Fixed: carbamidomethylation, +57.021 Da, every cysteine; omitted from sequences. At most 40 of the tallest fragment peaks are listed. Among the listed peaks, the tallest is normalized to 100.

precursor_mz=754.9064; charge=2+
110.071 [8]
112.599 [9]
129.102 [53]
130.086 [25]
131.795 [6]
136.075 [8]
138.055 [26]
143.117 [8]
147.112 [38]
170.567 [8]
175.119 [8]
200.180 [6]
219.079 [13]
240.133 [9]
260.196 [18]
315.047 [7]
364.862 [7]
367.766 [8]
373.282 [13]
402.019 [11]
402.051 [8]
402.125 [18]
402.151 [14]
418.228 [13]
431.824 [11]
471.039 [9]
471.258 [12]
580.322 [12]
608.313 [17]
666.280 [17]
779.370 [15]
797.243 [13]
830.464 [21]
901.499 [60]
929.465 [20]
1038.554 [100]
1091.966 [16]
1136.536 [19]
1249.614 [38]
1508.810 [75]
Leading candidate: KENVHAAQEELLK (confident)
PTMs: none
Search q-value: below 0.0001
Organism: Schistosoma mansoni
Neutral mass: 1507.798 Da
What each peak is: 147.11: y1, 260.20: y2, 373.28: y3, 830.46: y7, 901.50: y8, 1038.55: y9, 471.26: b4, 608.31: b5, 1136.54: b10, 1249.61: b11, 129.10: y1-H2O, 130.09: y1-NH3, 240.13: b2-H2O, 580.32: a5, 1508.81: precursor, 110.07: imm H

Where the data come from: The sample is from Schistosoma mansoni. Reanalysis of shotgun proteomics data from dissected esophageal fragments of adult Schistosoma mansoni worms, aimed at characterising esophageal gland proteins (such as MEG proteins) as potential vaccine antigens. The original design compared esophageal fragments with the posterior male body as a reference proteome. Conditions of this sample: material: esophageal fragment of adult worm; time: adult, 45 days after mouse infection. For digestion, trypsin was used. The mass spectrometer was Q Exactive HF.